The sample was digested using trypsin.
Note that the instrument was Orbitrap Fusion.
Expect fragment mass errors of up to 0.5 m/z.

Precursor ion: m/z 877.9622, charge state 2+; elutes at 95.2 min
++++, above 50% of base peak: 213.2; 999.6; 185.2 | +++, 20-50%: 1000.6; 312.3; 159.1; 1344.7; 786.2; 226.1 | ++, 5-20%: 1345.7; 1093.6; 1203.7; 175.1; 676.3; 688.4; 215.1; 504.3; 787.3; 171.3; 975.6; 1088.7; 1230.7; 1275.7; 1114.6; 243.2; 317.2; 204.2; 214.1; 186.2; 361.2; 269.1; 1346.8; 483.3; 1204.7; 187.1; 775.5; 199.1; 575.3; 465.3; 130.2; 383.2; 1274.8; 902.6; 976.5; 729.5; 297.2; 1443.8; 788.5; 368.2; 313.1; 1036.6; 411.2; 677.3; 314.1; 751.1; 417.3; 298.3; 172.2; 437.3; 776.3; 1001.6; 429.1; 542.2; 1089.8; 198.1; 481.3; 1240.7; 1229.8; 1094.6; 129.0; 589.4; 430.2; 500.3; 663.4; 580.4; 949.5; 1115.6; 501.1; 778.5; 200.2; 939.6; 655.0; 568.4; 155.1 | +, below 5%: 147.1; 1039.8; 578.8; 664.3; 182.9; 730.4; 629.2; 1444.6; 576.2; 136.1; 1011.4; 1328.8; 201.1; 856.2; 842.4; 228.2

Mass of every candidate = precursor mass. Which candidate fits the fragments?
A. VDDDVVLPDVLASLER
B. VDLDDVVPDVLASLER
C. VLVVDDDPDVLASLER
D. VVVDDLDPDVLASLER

C; VLVVDDDPDVLASLER. For the b and y ions, the match counts are 10 for A, 10 for B, 16 for C and 14 for D.

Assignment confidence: 0.99
Fragment annotation: 175.1 is y1, 185.2 is a2, 213.2 is b2, 312.3 is b3, 383.2 is a4, 411.2 is b4, 417.3 is y3, 500.3 is y9^2, 504.3 is y4, 575.3 is y5, 576.2 is y5 iso1, 688.4 is y6, 902.6 is y8, 999.6 is y9, 1000.6 is y9 iso1, 1114.6 is y10, 1115.6 is y10 iso1, 1344.7 is y12, 1345.7 is y12 iso1, 1443.8 is y13, 1444.6 is y13 iso1